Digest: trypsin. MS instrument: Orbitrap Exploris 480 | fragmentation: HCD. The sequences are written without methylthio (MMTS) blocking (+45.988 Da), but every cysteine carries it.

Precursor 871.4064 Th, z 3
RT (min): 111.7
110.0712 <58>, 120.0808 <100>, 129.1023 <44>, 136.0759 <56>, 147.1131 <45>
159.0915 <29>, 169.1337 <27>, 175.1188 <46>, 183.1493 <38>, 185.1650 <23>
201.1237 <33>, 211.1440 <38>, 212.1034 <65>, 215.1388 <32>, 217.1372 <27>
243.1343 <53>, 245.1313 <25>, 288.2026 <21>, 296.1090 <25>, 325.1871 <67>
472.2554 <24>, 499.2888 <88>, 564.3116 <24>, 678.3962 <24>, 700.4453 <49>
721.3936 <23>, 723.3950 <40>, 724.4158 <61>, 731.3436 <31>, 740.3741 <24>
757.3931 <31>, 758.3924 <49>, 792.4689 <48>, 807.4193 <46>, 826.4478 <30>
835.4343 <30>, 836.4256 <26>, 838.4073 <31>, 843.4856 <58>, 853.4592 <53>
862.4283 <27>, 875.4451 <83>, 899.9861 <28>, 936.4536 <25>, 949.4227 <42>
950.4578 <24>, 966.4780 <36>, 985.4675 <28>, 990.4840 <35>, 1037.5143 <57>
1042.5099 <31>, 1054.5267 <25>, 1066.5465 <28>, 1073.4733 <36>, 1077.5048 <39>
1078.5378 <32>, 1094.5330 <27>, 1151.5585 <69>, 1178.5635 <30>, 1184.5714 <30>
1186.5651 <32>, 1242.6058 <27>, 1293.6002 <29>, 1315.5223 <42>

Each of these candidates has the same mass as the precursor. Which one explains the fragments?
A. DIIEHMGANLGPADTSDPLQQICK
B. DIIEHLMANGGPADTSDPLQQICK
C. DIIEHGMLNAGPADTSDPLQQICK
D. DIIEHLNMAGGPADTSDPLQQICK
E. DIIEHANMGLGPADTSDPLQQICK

The answer is DIIEHLNMAGGPADTSDPLQQICK, option D. Ion matches (b and y): 10 for A, 12 for B, 10 for C, 14 for D and 10 for E.

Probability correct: 0.90
Peak labels: 110.0712 is imm(H) | 129.1023 is y(1)-H2O | 147.1131 is y(1) | 201.1237 is a(2) | 212.1034 is int(GGP) | 296.1090 is y(2) | 721.3936 is b(6) | 731.3436 is y(13)^2 | 835.4343 is b(7) | 875.4451 is y(7) | 966.4780 is b(8) | 990.4840 is y(8) | 1037.5143 is b(9) | 1066.5465 is a(10) | 1077.5048 is y(9) | 1094.5330 is b(10) | 1151.5585 is b(11) | 1178.5635 is y(10) | 1293.6002 is y(11)